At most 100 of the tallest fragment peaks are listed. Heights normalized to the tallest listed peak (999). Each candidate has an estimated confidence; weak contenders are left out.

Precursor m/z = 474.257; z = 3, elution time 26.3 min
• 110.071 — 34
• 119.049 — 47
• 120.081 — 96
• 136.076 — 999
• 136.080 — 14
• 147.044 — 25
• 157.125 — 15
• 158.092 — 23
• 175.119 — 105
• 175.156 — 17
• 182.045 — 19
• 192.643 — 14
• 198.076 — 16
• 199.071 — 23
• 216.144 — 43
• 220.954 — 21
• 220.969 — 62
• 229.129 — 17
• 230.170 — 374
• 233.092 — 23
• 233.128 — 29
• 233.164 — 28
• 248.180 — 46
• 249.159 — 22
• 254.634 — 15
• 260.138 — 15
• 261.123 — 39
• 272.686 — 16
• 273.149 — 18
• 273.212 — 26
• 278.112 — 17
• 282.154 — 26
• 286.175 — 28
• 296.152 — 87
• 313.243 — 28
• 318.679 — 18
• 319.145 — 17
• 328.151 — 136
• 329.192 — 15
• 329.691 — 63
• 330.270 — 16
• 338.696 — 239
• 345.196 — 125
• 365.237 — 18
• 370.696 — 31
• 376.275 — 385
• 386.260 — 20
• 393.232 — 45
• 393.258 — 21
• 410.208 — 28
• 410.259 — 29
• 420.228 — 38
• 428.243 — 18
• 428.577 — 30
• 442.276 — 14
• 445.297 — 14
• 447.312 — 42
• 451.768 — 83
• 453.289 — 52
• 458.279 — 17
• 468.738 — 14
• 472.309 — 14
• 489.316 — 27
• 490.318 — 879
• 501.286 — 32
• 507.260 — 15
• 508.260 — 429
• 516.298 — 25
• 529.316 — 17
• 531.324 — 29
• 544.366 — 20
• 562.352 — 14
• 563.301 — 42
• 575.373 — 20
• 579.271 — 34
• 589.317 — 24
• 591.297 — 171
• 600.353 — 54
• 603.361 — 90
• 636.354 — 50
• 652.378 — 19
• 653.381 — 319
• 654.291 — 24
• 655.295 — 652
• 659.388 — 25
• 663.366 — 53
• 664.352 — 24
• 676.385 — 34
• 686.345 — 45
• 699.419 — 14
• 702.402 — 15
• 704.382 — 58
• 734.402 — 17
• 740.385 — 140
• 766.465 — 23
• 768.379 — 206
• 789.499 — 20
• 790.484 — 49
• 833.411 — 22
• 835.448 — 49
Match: [+229.1629]-YDM[+15.9949]IYNK[+229.1629] [very high, 99%]
PTMs: a TMT 6/10/11-plex tag on the N-terminus, oxidation on M3 and a TMT 6/10/11-plex tag on K7 | Intensity explained: 62% | Backbone bonds with an ion: 6 of 6 | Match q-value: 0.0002 | Source protein: Amino acid ABC transporter substrate-binding protein (DQK91_19230, A0A6P1ZBH2) | Order not shown by the fragments: none
Explained peaks:
mz,ion
136.08,imm. Y
490.32,y2
655.30,b3
508.26,b2
376.28,y1
230.17,intact tag
653.38,y3
768.38,b4
591.30,b3-CH4SO
740.39,a4
704.38,b4-CH4SO
636.35,y3-NH3
393.23,b1
766.47,y4
365.24,a1
318.68,y3-NH3²⁺
278.11,int YN
472.31,y2-H2O

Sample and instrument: This sample is of Oceanidesulfovibrio marinus origin. Sample details: run type: fraction series; strain: CS1; material: cells. Protease for the digest: trypsin. Peptides were fragmented with HCD and the spectra were recorded on Q Exactive Plus.